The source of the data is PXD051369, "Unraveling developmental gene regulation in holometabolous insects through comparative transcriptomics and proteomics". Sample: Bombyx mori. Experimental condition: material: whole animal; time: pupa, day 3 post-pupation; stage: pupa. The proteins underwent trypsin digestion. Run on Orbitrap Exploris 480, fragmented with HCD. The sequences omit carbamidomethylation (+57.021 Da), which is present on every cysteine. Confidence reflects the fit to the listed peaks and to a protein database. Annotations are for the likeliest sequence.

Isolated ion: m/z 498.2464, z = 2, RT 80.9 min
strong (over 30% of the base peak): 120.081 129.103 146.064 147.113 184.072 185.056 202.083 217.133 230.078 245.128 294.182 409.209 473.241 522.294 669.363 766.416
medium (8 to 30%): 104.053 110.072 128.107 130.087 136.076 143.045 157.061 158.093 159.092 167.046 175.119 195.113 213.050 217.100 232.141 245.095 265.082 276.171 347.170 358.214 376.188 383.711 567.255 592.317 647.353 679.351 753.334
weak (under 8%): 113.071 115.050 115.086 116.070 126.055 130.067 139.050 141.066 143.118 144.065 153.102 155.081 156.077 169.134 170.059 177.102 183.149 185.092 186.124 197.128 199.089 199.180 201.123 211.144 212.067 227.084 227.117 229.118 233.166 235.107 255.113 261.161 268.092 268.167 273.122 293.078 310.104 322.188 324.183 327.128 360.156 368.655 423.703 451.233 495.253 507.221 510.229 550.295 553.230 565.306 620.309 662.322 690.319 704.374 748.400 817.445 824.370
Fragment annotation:
mz,ion
147.113,y1
294.182,y2
409.209,y3
522.294,y4
669.363,y5
766.416,y6
383.711,y6^2+
230.078,b2
327.128,b3
129.103,y1-H2O
130.087,y1-NH3
276.171,y2-H2O
748.400,y6-H2O
212.067,b2-H2O
213.050,b2-NH3
310.104,b3-NH3
202.083,a2
358.214,int. PFI
360.156,int. DPF
376.188,int. FID
473.241,int. DPFI
620.309,int. PFIDF
120.081,imm F
Peptide candidates:
#1 NDPFIDFK [99%]
Modifications: none | Molecular formula: C47H66N10O14 | Monoisotopic mass: 994.4760 Da | Precursor neutral mass: 994.478 Da